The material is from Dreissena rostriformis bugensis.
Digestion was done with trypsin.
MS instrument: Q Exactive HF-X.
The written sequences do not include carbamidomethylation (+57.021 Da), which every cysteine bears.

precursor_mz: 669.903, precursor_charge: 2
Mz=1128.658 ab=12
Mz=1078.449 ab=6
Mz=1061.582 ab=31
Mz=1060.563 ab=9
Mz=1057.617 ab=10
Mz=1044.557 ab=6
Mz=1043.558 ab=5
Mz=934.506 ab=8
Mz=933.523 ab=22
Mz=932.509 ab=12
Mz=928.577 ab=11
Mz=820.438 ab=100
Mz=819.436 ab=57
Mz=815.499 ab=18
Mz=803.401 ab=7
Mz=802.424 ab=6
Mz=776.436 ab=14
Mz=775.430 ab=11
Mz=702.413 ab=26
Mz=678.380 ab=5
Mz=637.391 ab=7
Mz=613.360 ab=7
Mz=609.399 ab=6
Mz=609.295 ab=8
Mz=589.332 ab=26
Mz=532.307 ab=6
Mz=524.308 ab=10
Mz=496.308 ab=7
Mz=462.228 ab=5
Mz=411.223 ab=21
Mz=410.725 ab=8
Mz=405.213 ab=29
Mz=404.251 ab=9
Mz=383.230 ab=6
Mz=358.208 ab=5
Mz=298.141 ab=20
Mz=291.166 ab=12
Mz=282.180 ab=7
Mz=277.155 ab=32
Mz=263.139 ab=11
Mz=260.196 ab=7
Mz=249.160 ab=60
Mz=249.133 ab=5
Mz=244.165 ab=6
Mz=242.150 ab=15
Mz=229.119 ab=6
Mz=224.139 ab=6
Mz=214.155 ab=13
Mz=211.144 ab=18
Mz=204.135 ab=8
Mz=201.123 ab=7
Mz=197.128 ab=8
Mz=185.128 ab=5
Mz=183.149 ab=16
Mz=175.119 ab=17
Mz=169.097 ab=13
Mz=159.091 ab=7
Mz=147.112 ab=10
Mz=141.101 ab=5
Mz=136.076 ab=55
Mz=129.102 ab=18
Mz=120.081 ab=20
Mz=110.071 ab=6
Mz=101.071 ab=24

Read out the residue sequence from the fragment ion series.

From precursor m/z 669.903 and charge 2+, the neutral mass comes to 1337.791 Da.

Starting from water plus a proton (19.018), the y series reads from the C-terminus:
y1 147.112: +128.094 = K
y2 204.135: +57.023 = G
y3 291.166: +87.031 = S
y4 404.251: +113.085 = L/I
y5 532.307: +128.056 = Q
y6 589.332: +57.025 = G
y7 702.413: +113.081 = L/I
y8 815.499: +113.086 = L/I
y9 928.577: +113.078 = L/I
y10 1057.617: +129.040 = E
y11 1128.658: +71.041 = A
End of the y ladder to MH+: 210.14 = possibly L/I + P (order not shown)

Here is the b series, read from the N-terminus and starting from a proton (1.007):
b2 211.144: +210.137 = possibly L/I + P (order not shown)
b3 282.180: +71.036 = A
b4 411.223: +129.043 = E
b5 524.308: +113.085 = L/I
b6 637.391: +113.083 = L/I

Partial sequence: (210.137 Da)AELLLGQLSGK. L is written for L/I.

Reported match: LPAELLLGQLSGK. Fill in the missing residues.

210.137 Da is LP, whose residues add up to 210.137.
The peptide's calculated mass is 1337.792 Da.

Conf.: 99%
Peaks accounted for: immonium Q = 101.071 | y1-18 = 129.102 | y1 = 147.112 | a2 = 183.149 | y2 = 204.135 | b2 = 211.144 | b3 = 282.180 | y3 = 291.166 | internal PAE = 298.141 | a4 = 383.230 | y4 = 404.251 | b4 = 411.223 | b5 = 524.308 | y5 = 532.307 | y6 = 589.332 | a6 = 609.399 | y12^2 = 613.360 | b6 = 637.391 | y7 = 702.413 | y8 = 815.499 | y9 = 928.577 | y10 = 1057.617 | y11 = 1128.658